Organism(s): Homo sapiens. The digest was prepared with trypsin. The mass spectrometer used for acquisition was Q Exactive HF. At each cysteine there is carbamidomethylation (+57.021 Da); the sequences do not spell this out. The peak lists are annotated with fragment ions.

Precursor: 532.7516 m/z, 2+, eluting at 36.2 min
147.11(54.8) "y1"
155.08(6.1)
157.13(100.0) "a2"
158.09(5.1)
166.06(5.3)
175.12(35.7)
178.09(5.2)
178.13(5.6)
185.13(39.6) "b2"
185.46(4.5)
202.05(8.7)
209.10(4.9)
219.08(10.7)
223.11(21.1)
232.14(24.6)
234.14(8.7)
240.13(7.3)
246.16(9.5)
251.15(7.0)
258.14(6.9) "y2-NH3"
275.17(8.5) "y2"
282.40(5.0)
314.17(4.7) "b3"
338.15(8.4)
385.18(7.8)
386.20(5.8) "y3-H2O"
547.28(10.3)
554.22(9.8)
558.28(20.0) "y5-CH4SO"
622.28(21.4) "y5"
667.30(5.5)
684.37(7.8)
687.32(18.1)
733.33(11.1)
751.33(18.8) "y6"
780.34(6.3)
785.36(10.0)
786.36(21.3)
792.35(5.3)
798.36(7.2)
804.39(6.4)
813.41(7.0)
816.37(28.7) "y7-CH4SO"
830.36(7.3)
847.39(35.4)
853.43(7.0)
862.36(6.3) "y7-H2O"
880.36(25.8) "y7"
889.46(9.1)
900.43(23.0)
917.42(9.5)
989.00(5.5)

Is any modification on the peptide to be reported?
Yes, specifically oxidation on M6.

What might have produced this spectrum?
1. ALEEAM(+15.99)EQK (high)

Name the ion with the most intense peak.
At m/z 157.13: a2, corresponding to the first 2 residues (AL), charge 1+, minus CO.